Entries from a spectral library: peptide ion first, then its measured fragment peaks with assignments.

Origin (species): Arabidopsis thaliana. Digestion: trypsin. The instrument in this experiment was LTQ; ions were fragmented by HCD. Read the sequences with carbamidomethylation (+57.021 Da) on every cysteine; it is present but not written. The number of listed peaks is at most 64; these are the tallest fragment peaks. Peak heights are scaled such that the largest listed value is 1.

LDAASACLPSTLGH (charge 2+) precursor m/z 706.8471
101.071 = 0.17 / 110.071 = 0.63 <immonium H> / 120.081 = 0.30 / 129.102 = 0.25 / 130.086 = 0.11 /
133.043 = 0.19 <immonium C(cam)> / 136.076 = 0.36 / 143.118 = 0.11 / 147.113 = 0.21 / 156.076 = 0.26 <y1+> /
157.133 = 0.22 / 159.092 = 0.13 / 171.113 = 0.11 / 171.149 = 0.17 / 173.128 = 0.12 /
175.119 = 0.29 / 185.092 = 0.12 / 185.129 = 0.20 / 185.165 = 0.39 / 187.071 = 0.11 /
187.144 = 0.31 / 201.123 = 0.31 <a2+> / 212.103 = 0.13 <internal AAS-H2O> / 213.099 = 0.28 <y2+> / 213.159 = 0.30 /
214.119 = 0.10 / 215.139 = 0.17 / 223.155 = 0.62 / 228.134 = 0.13 / 229.118 = 0.65 <b2+> /
230.113 = 0.19 <internal AAS> / 242.151 = 0.10 / 244.165 = 0.25 / 251.150 = 0.38 / 258.109 = 0.11 <internal DAA> /
263.139 = 0.38 / 272.172 = 0.20 / 292.128 = 0.12 / 296.197 = 0.17 / 300.155 = 0.70 <b3+> /
314.208 = 0.16 / 325.186 = 0.10 / 326.181 = 0.15 <y3+> / 327.130 = 0.10 / 340.160 = 0.11 /
343.205 = 0.26 / 369.176 = 0.10 / 389.182 = 0.13 / 398.167 = 0.10 / 427.229 = 0.10 <y4+> /
440.214 = 0.13 <b5-H2O+> / 517.251 = 0.17 / 548.321 = 0.17 / 572.286 = 0.12 / 611.314 = 1.00 <y6+> /
724.399 = 0.21 <y7+> / 760.381 = 0.14 / 884.427 = 0.23 <y8+> / 955.462 = 0.18 <y9+> / 985.505 = 0.30 /
986.521 = 0.17 / 1042.496 = 0.29 <y10+> / 1161.500 = 0.29 / 1199.640 = 0.18
Certainty: very high

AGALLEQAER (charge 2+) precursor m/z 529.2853
101.071 = 0.10 <a2+> / 110.071 = 0.25 / 120.081 = 0.32 / 129.066 = 0.31 <b2+> / 129.102 = 0.33 /
130.086 = 0.07 / 136.075 = 0.44 / 140.070 = 0.08 / 147.113 = 0.14 / 155.081 = 0.31 /
157.133 = 0.23 <internal AL-CO> / 158.092 = 0.07 <y1-NH3+> / 159.076 = 0.06 / 173.055 = 0.08 / 175.119 = 0.58 <y1+> /
181.096 = 0.15 / 183.076 = 0.16 / 185.092 = 0.14 / 185.128 = 0.28 <internal AL> / 185.165 = 0.08 /
193.096 = 0.10 / 195.077 = 0.09 / 197.127 = 0.07 / 199.180 = 0.15 <internal LL-CO> / 200.103 = 0.84 <b3+> /
201.123 = 0.08 / 213.158 = 0.07 / 223.155 = 0.09 / 227.176 = 0.10 <internal LL> / 242.150 = 0.18 <internal GAL> /
243.133 = 0.07 <internal LE> / 246.153 = 0.09 / 251.148 = 0.07 / 268.165 = 0.12 / 284.199 = 0.09 /
285.192 = 0.36 <a4+> / 292.129 = 0.17 / 313.186 = 0.30 <b4+> / 328.114 = 0.11 / 345.224 = 0.11 /
375.191 = 0.09 / 381.249 = 0.07 / 398.277 = 0.08 / 428.264 = 0.09 / 429.737 = 0.35 <y7++> /
492.262 = 0.08 / 503.257 = 0.31 <y4+> / 542.306 = 0.09 / 543.309 = 0.09 / 568.319 = 0.06 /
575.333 = 0.09 / 614.282 = 0.08 <y5-H2O+> / 629.334 = 0.10 / 630.337 = 0.13 / 632.295 = 0.92 <y5+> /
640.328 = 0.07 / 649.305 = 0.08 / 650.308 = 0.08 / 674.374 = 0.08 / 745.383 = 1.00 <y6+> /
761.406 = 0.12 / 806.407 = 0.09 / 807.390 = 0.08 / 858.466 = 0.63 <y7+>
Certainty: very high

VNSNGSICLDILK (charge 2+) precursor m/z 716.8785
101.071 = 0.30 / 102.055 = 0.12 / 110.071 = 0.37 / 120.081 = 0.71 / 129.102 = 0.54 <y1-H2O+> /
130.065 = 0.38 / 130.086 = 0.27 <y1-NH3+> / 136.075 = 0.86 / 147.112 = 0.70 <y1+> / 156.077 = 0.35 /
159.091 = 0.98 / 169.097 = 0.37 / 169.133 = 0.24 / 170.059 = 0.13 / 171.113 = 0.15 /
173.128 = 0.28 / 174.087 = 0.13 / 175.119 = 0.36 / 183.149 = 0.14 / 186.123 = 0.29 <a2+> /
187.144 = 0.26 / 197.091 = 0.31 <b2-NH3+> / 197.128 = 0.14 / 199.180 = 0.59 / 200.139 = 0.16 /
201.123 = 0.28 / 202.081 = 0.38 / 204.134 = 0.22 / 211.144 = 0.14 / 214.118 = 1.00 <b2+> /
215.139 = 0.46 / 216.097 = 0.34 / 217.081 = 0.18 / 217.136 = 0.23 / 227.175 = 0.39 /
228.134 = 0.23 / 229.117 = 0.18 / 230.113 = 0.12 / 245.130 = 0.12 / 249.159 = 0.28 /
260.196 = 0.38 <y2+> / 283.141 = 0.16 <b3-H2O+> / 301.149 = 0.17 <b3+> / 359.175 = 0.21 / 372.224 = 0.36 /
373.280 = 0.17 <y3+> / 376.189 = 0.13 / 377.188 = 0.16 / 385.181 = 0.14 / 389.145 = 0.16 <internal CLD> /
484.251 = 0.16 / 488.306 = 0.17 <y4+> / 601.401 = 0.12 / 660.830 = 0.13 / 661.331 = 0.25 /
725.326 = 0.36 / 726.320 = 0.14 / 761.424 = 0.51 <y6+> / 772.377 = 0.12 / 874.509 = 0.30 <y7+> /
961.542 = 0.20 <y8+> / 1018.562 = 0.40 <y9+> / 1132.600 = 0.19 <y10+> / 1219.631 = 0.44 <y11+>
Certainty: very high